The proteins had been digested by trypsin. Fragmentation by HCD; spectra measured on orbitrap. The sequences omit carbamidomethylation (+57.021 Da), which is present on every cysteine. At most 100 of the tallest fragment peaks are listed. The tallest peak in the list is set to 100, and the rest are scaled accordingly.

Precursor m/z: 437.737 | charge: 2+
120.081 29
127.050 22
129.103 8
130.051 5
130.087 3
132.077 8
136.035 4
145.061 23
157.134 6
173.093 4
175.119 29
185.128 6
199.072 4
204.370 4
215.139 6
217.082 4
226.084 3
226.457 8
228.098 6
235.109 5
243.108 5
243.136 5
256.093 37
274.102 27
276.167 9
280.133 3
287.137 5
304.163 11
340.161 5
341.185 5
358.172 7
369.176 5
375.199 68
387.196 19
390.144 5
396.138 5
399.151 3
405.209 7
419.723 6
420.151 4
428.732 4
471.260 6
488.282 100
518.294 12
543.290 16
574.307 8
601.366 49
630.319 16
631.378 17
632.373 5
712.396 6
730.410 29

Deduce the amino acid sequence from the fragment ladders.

Precursor record: m/z 437.737 | charge 2+ | neutral mass 873.459 Da.

y series read C-terminus first; origin at water plus a proton (19.018):
y1 175.119: +156.101 = R
y2 304.163: +129.044 = E
y3 375.199: +71.036 = A
y4 488.282: +113.083 = L/I
y5 601.366: +113.084 = L/I
y6 730.410: +129.044 = E
Subtract the last y ion from the whole peptide (MH+): 144.06 = tentatively G + S, order unknown

b ions read from the N-terminal end; the starting point is a proton (1.007):
b2 145.061: +144.054 = tentatively G + S, order unknown
b3 274.102: +129.041 = E

Partial sequence: [gap 144.054]ELLAER. L is written for L/I.

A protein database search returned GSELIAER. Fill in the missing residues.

The gap of 144.054 is GS, calculated 144.053.
Calculated mass 873.456 Da; observed 873.459 Da.

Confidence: confident, 99%
Peak annotations:
127.050  b2-H2O
145.061  b2
157.134  int IA-CO
175.119  y1
185.128  int IA
199.072  int SE-H2O
215.139  int EL-CO
217.082  int SE
243.136  int EL
256.093  b3-H2O
274.102  b3
287.137  y2-NH3
304.163  y2
358.172  y3-NH3
369.176  b4-H2O
375.199  y3
428.732  precursor-H2O++
471.260  y4-NH3
488.282  y4
601.366  y5
712.396  y6-H2O
730.410  y6